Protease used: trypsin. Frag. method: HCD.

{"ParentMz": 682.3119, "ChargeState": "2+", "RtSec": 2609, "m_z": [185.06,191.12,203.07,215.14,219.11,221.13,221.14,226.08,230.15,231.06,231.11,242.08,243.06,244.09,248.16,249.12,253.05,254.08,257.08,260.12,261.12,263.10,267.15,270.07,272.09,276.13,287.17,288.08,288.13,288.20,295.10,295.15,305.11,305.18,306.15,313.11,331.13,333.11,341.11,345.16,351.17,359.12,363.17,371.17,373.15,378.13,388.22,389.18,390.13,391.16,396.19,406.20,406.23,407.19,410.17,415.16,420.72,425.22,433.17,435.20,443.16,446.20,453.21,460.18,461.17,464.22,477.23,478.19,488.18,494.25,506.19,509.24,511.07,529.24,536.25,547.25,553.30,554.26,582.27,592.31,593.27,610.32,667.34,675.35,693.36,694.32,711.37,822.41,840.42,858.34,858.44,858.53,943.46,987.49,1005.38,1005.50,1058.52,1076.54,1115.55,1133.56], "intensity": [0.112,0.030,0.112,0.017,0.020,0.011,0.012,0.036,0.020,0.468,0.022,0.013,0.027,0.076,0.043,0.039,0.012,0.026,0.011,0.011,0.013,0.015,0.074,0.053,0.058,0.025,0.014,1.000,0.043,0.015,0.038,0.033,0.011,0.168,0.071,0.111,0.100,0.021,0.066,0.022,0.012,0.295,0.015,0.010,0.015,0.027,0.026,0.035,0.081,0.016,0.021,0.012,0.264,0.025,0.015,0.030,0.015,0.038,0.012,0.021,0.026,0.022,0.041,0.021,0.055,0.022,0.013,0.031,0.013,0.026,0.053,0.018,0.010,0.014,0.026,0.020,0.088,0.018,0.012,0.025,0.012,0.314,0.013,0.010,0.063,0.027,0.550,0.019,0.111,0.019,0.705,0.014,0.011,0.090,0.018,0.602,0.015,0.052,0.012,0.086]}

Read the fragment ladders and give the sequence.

Precursor: m/z 682.3119; charge: 2+; neutral mass: 1362.609 Da.

y ions: C-terminus first, starting mass water plus a proton (19.018):
y2 248.16: +229.14 = a gap that fits K + T (order open)
y3 305.18: +57.02 = G
y4 406.23: +101.05 = T
y5 553.30: +147.07 = F
y6 610.32: +57.02 = G
y7 711.37: +101.05 = T
y8 858.44: +147.07 = F
y9 1005.50: +147.06 = F
y10 1076.54: +71.04 = A
y11 1133.56: +57.02 = G
Mass difference, last y ion to MH+: 230.06 = maybe D + D

b ions, from the N-terminus, starting at a proton (1.007):
b2 231.06: +230.05 = maybe D + D
b3 288.08: +57.02 = G
b4 359.12: +71.04 = A
b5 506.19: +147.07 = F

Together the steps give [230.05 Da]GAFFTGFTG[229.14 Da], with each open stretch written as its mass.

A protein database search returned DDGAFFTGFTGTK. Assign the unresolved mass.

DD accounts for the 230.05 gap (calc. 230.054).
TK accounts for the 229.14 gap (calc. 229.143).
The peptide's calculated mass is 1362.609 Da.

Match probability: 0.99
Peak annotations: 191.12 int AF-CO | 203.07 a(2) | 219.11 int AF | 221.13 int FT-CO | 230.15 y(2)-H2O | 231.06 b(2) | 231.11 int FT-H2O | 244.09 int DGA | 248.16 y(2) | 249.12 int FT | 260.12 int TGT | 267.15 int FF-CO | 270.07 b(3)-H2O | 276.13 int GAF | 287.17 y(3)-H2O | 288.08 b(3) | 288.13 int FTG-H2O | 295.15 int FF | 305.18 y(3) | 306.15 int FTG | 331.13 a(4) | 341.11 b(4)-H2O | 359.12 b(4) | 363.17 int GFTG | 388.22 y(4)-H2O | 391.16 int DGAF | 396.19 int FFT | 406.23 y(4) | 407.19 int TGFT | 420.72 y(8)-H2O(2+) | 453.21 int FFTG | 478.19 a(5) | 488.18 b(5)-H2O | 494.25 y(9)-H2O(2+) | 506.19 b(5) | 553.30 y(5) | 592.31 y(6)-H2O | 610.32 y(6) | 693.36 y(7)-H2O | 711.37 y(7) | 840.42 y(8)-H2O | 858.44 y(8) | 987.49 y(9)-H2O | 1005.50 y(9) | 1058.52 y(10)-H2O | 1076.54 y(10) | 1115.55 y(11)-H2O | 1133.56 y(11)